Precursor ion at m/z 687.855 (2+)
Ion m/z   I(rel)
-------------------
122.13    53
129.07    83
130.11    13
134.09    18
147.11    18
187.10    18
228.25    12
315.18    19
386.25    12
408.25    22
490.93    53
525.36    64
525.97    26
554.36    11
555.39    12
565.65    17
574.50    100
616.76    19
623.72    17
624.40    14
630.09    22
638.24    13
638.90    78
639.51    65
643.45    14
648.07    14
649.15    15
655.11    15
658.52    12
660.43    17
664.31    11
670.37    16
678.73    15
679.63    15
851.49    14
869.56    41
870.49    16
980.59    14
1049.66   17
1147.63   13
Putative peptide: KVPT[+79.9663]PEKEAPAK - 99%
Modifications: phosphorylation on T4 | Molecular formula: C58H100N15O21P | Theoretical neutral mass: 1373.6956 Da | Intensity explained: 56% | From protein: Neurofilament heavy polypeptide (NEFH, P12036) | Protein positions: 902-913 | Precursor neutral mass: 1373.695 Da | Order taken from the database: P5-E6, K7-E8, P10-A11
Assignments:
ion	m/z
y1	147.11
y3	315.18
y4	386.25
y6	643.45
y8	869.56
y9²⁺	525.97
y10	1147.63
y10²⁺	574.50
y11²⁺	623.72
b2	228.25
y1-H2O	129.07
y8-H2O	851.49
y10-H3PO4	1049.66
y10-H3PO4²⁺	525.36
b4-H3PO4	408.25
p-H3PO4²⁺	638.90
p-H2O²⁺	678.73
y8 iso1	870.49

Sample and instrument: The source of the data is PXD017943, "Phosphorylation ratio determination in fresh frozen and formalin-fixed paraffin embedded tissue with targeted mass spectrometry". This sample is of Homo sapiens origin. Sample details: material: formalin-fixed paraffin-embedded brain tissue; clinical group: normal brain. The data come from Orbitrap Fusion Lumos. Low-resolution MS/MS; allow 0.5 m/z on fragment masses.